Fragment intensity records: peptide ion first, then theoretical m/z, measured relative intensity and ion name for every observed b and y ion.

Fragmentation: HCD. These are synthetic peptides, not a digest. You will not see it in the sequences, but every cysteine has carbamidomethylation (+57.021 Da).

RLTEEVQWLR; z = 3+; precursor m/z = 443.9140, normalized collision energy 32
- 175.119,0.27 y1
- 237.645,0.01 y3²⁺
- 250.645,0.01 b4²⁺
- 270.192,0.05 b2
- 288.203,0.14 y2
- 301.674,0.01 y4²⁺
- 351.208,0.01 y5²⁺
- 371.240,0.09 b3
- 474.282,0.54 y3
- 500.283,0.35 b4
- 521.769,0.01 b8²⁺
- 587.317,0.01 y9²⁺
- 602.341,0.62 y4
- 629.325,1.00 b5
- 701.409,0.09 y5
- 728.394,0.13 b6
- 830.452,0.02 y6
- 856.452,0.04 b7
- 1042.532,0.01 b8

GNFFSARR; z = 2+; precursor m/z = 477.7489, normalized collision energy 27
- 172.072,0.81 b2
- 175.119,1.00 y1
- 245.148,0.08 y4²⁺
- 318.682,0.22 y5²⁺
- 319.140,0.64 b3
- 331.220,0.05 y2
- 392.217,0.67 y6²⁺
- 402.257,0.11 y3
- 449.238,0.28 y7²⁺
- 466.208,0.06 b4
- 489.289,0.49 y4
- 553.241,0.02 b5
- 636.358,0.35 y5
- 780.379,0.52 b7
- 783.426,0.11 y6

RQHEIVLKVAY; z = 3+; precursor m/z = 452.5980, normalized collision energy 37
- 182.081,1.00 y1
- 211.617,0.30 b3²⁺
- 253.118,0.15 y2
- 276.138,0.75 b4²⁺
- 285.167,0.28 b2
- 332.680,0.42 b5²⁺
- 352.187,0.02 y3
- 382.214,0.20 b6²⁺
- 422.226,0.92 b3
- 480.282,0.11 y4
- 536.313,0.24 y9²⁺
- 551.268,0.74 b4
- 587.856,0.02 b10²⁺
- 593.366,0.08 y5
- 664.353,0.27 b5
- 763.421,0.26 b6
- 876.505,0.19 b7

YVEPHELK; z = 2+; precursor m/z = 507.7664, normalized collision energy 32
- 147.113,1.00 y1
- 260.197,0.22 y2
- 263.139,0.60 b2
- 526.298,0.27 y4
- 623.351,0.71 y5
- 752.394,0.54 y6

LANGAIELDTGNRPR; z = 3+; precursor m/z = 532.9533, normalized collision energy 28
- 175.119,0.01 y1
- 185.128,0.16 b2
- 272.172,0.03 y2
- 299.171,0.02 b3
- 350.696,0.13 y6²⁺
- 356.193,0.02 b4
- 408.210,0.01 y7²⁺
- 427.230,0.01 b5
- 464.752,0.08 y8²⁺
- 529.273,0.16 y9²⁺
- 585.815,0.27 y10²⁺
- 621.333,0.13 y11²⁺
- 649.844,0.37 y12²⁺
- 700.385,0.07 y6
- 706.866,1.00 y13²⁺
- 742.384,0.46 y14²⁺

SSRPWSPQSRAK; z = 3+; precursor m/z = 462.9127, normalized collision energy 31
- 147.113,0.06 y1
- 175.071,0.04 b2
- 218.150,0.02 y2
- 231.145,0.01 y4²⁺
- 295.174,0.02 y5²⁺
- 307.656,0.06 b5²⁺
- 331.172,0.17 b3
- 343.701,0.99 y6²⁺
- 351.172,0.18 b6²⁺
- 374.251,0.03 y3
- 387.217,0.08 y7²⁺
- 399.698,0.03 b7²⁺
- 428.225,0.03 b4
- 461.283,0.46 y4
- 507.244,0.01 b9²⁺
- 528.783,0.05 y9²⁺
- 585.294,0.06 b10²⁺
- 589.342,0.46 y5
- 606.833,0.10 y10²⁺
- 614.305,0.31 b5
- 650.349,0.14 y11²⁺
- 686.394,1.00 y6
- 701.337,0.68 b6
- 773.426,0.07 y7

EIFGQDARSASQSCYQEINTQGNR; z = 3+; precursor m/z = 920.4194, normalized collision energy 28
- 243.134,0.42 b2
- 346.183,0.34 y3
- 474.242,0.16 y4
- 575.282,0.33 b5
- 575.290,0.33 y5
- 689.323,1.00 b13²⁺
- 689.333,1.00 y6
- 802.417,0.72 y7
- 850.870,0.11 b15²⁺
- 917.448,0.12 b8
- 931.459,0.80 y8
- 979.421,0.13 b17²⁺
- 1035.474,0.17 y18²⁺
- 1035.963,0.16 b18²⁺
- 1059.518,0.61 y9
- 1075.517,0.16 b10
- 1092.984,0.14 b19²⁺
- 1092.988,0.14 y19²⁺
- 1157.017,0.13 y20²⁺
- 1162.549,0.14 b11
- 1185.528,0.58 y21²⁺
- 1222.581,0.27 y10
- 1259.062,0.56 y22²⁺
- 1290.607,0.17 b12
- 1377.639,0.11 b13
- 1469.644,0.14 y12
- 1537.670,0.12 b14

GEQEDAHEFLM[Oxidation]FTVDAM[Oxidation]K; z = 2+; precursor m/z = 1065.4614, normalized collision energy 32
- 147.113,0.31 y1
- 187.071,0.25 b2
- 294.148,0.68 y2
- 315.130,0.26 b3
- 365.185,0.66 y3
- 444.173,0.10 b4
- 480.212,0.61 y4
- 559.199,0.10 b5
- 579.281,0.23 y5
- 630.237,0.10 b6
- 652.267,0.30 b11²⁺
- 680.328,0.22 y6
- 767.295,0.89 b7
- 827.397,0.22 y7
- 896.338,1.00 b8
- 908.400,0.09 y15²⁺
- 974.432,0.19 y8
- 1043.406,0.76 b9
- 1087.516,0.09 y9
- 1156.491,0.74 b10
- 1234.585,0.21 y10
- 1303.526,0.39 b11
- 1363.627,0.09 y11
- 1765.737,0.19 b15

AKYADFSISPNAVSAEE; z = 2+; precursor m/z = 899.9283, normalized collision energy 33
- 148.060,0.59 y1
- 200.139,0.51 b2
- 277.103,1.00 y2
- 348.140,0.34 y3
- 363.203,0.32 b3
- 435.172,0.47 y4
- 492.245,0.05 b9²⁺
- 534.241,0.21 y5
- 540.772,0.05 b10²⁺
- 549.267,0.48 b5
- 597.793,0.17 b11²⁺
- 605.278,0.06 y6
- 633.312,0.43 b12²⁺
- 682.846,0.05 b13²⁺
- 696.335,0.42 b6
- 726.362,0.06 b14²⁺
- 783.367,0.34 b7
- 816.373,0.35 y8
- 896.451,0.50 b8
- 903.405,0.18 y9
- 983.483,0.70 b9
- 1194.579,0.17 b11
- 1265.616,0.45 b12
- 1364.684,0.26 b13
- 1451.717,0.07 b14
- 1522.754,0.05 b15

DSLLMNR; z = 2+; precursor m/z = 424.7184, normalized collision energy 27
- 175.119,0.06 y1
- 203.066,0.15 b2
- 267.147,0.02 y4²⁺
- 289.162,0.10 y2
- 316.150,0.13 b3
- 323.689,0.03 y5²⁺
- 420.202,0.74 y3
- 429.234,0.02 b4
- 533.286,1.00 y4
- 646.370,0.33 y5
- 733.403,0.01 y6

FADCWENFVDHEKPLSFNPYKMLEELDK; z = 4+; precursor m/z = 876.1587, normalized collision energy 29
- 147.113,0.35 y1
- 219.113,1.00 b2
- 262.140,0.24 y2
- 334.140,0.64 b3
- 375.224,0.12 y3
- 494.170,0.20 b4
- 503.268,0.07 y8²⁺
- 504.266,0.18 y4
- 633.326,0.39 y10²⁺
- 680.250,0.07 b5
- 690.347,0.07 y11²⁺
- 740.045,0.20 y18³⁺
- 746.393,0.16 y6
- 763.882,0.07 y12²⁺
- 778.388,0.16 y19³⁺
- 807.398,0.08 y13²⁺
- 809.292,0.06 b6
- 811.410,0.22 y20³⁺
- 860.433,0.22 y21³⁺
- 877.434,0.65 y7
- 898.448,0.49 y22³⁺
- 912.466,0.62 y15²⁺
- 941.462,0.81 y23³⁺
- 976.514,0.15 y16²⁺
- 1003.488,0.63 y24³⁺
- 1005.529,0.24 y8
- 1041.035,0.12 y17²⁺
- 1056.832,0.38 y25³⁺
- 1095.174,0.90 y26³⁺
- 1109.564,0.12 y18²⁺
- 1118.853,0.30 y27³⁺
- 1119.174,0.49 b27³⁺
- 1167.078,0.11 y19²⁺
- 1168.592,0.16 y9
- 1216.612,0.10 y20²⁺
- 1265.645,0.29 y10
- 1379.688,0.09 y11
- 1411.689,0.10 y23²⁺